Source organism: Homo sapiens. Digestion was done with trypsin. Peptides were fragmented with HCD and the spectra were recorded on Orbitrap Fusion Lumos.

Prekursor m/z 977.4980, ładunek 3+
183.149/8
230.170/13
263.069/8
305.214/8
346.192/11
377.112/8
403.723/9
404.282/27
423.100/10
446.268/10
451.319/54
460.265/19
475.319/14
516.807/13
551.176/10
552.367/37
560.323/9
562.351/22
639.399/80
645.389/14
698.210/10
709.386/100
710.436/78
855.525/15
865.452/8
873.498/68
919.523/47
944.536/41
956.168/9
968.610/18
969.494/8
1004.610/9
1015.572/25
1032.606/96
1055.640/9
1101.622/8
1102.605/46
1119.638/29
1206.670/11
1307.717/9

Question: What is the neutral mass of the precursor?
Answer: By the relation M = (m/z − 1.00728) × 3, M is 2929.472 Da.

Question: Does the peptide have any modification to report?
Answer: Yes, it bears a TMTpro tag on the N-terminus, oxidation on M4, carbamidomethylation on C11, oxidation on M13 and a TMTpro tag on K22.

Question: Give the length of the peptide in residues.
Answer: 22 residues long.

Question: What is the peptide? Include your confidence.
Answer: (+304.21)-VASM(+15.99)PLISSTC(+57.02)DM(+15.99)VSAAYASTK(+304.21)
Certainty: 99%

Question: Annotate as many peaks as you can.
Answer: 451.32 (y1), 552.37 (y2), 639.40 (y3), 710.44 (y4), 873.50 (y5), 944.54 (y6), 1015.57 (y7), 1102.61 (y8), 404.28 (b1), 475.32 (b2), 562.35 (b3), 709.39 (b4), 919.52 (b6), 1032.61 (b7), 1119.64 (b8), 1206.67 (b9), 1307.72 (b10), 645.39 (b4-CH4SO), 855.53 (b6-CH4SO), 968.61 (b7-CH4SO), 1055.64 (b8-CH4SO), 1101.62 (b8-H2O), 1004.61 (a7), 956.17 (precursor-CH4SO+++), 263.07 (int(DM(+15.99))), 377.11 (int(TC(+57.02)D)), 423.10 (int(C(+57.02)DM(+15.99))), 305.21 (cleaved tag)

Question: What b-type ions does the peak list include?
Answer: b1, b2, b3, b4, b6, b7, b8, b9 and b10.

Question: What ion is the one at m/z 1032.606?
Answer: What appears at m/z 1032.606 is b7, namely the first 7 residues (VASMPLI), charge 1+.